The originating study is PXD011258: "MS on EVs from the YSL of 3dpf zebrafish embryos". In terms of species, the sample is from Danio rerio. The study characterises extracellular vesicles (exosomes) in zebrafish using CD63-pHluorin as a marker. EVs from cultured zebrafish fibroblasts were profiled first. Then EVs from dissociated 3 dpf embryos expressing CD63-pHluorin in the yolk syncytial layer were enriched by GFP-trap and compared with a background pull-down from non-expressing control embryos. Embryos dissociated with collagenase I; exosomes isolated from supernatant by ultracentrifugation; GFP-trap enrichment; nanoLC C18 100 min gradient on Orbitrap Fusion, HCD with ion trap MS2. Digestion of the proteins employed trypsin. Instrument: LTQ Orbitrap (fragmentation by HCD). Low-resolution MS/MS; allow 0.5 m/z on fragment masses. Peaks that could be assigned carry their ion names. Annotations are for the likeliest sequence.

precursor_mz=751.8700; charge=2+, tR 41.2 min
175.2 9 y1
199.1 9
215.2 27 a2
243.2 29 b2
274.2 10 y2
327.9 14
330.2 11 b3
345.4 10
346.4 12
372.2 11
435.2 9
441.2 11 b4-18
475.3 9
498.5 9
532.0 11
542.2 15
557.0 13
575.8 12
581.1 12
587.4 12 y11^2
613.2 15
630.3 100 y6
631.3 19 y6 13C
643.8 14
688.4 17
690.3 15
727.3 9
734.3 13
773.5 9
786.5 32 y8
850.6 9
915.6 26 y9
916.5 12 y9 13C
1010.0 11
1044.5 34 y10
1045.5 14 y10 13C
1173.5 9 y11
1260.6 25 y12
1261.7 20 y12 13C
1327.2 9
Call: LESEEEGVPSTAVR [0.99]
Formula: C62H103N17O26; Calculated monoisotopic mass: 1501.7260 Da; Error: -0.4 ppm; From protein: Cyclin-dependent kinase 1 (cdk1, Q7T3L7); Position in protein: 37-50; Protein's organism: Danio rerio